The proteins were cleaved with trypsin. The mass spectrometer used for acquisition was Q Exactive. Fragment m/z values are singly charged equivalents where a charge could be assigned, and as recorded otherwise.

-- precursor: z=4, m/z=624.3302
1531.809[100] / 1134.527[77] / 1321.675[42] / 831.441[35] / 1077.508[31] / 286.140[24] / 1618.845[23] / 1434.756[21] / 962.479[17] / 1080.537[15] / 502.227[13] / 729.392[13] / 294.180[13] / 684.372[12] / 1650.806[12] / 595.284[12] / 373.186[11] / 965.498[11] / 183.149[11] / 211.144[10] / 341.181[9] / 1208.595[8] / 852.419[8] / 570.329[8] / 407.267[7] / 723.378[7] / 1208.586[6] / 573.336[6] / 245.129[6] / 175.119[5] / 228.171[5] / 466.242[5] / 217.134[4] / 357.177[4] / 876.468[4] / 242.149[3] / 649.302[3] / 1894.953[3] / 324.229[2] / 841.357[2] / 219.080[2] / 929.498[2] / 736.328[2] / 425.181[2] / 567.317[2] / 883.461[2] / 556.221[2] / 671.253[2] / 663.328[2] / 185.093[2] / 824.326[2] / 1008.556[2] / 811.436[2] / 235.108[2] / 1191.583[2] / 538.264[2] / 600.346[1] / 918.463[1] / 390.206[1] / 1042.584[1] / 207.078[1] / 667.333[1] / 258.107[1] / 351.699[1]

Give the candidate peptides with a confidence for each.
- KVPFQEFSPLLQDLEKEYQR | near certain, 99%

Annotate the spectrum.
y1+ at 175.119; y3+ at 466.242; y4+ at 595.284; y5+ at 723.378; y6+ at 852.419; y7+ at 965.498; y8+ at 1080.537; y9+ at 1208.595; y10+ at 1321.675; y11+ at 1434.756; y12+ at 1531.809; y13+ at 1618.845; y14++ at 883.461; y15+ at 1894.953; b2+ at 228.171; b5+ at 600.346; b6+ at 729.392; b7+ at 876.468; b2-NH3+ at 211.144; int. SP at 185.093; int. PF-CO at 217.134; int. FS at 235.108; int. LQ at 242.149; int. PF at 245.129; int. QE at 258.107; int. PLL at 324.229; int. LQD at 357.177; int. PFQ at 373.186; int. PFQE at 502.227; int. PLLQD at 567.317; int. PFQEF at 649.302; int. PFQEFS at 736.328

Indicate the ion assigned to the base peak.
You are looking at y12+ at m/z 1531.809, which corresponds to the last 12 residues (PLLQDLEKEYQR), charge 1+.

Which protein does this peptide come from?
EF-hand domain-containing protein (NEMVEDRAFT_v1g184535, A7S1I1), residues 171 to 190.

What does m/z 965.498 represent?
The annotation at m/z 965.498 is y7+, which stands for the last 7 residues (LEKEYQR), charge 1+.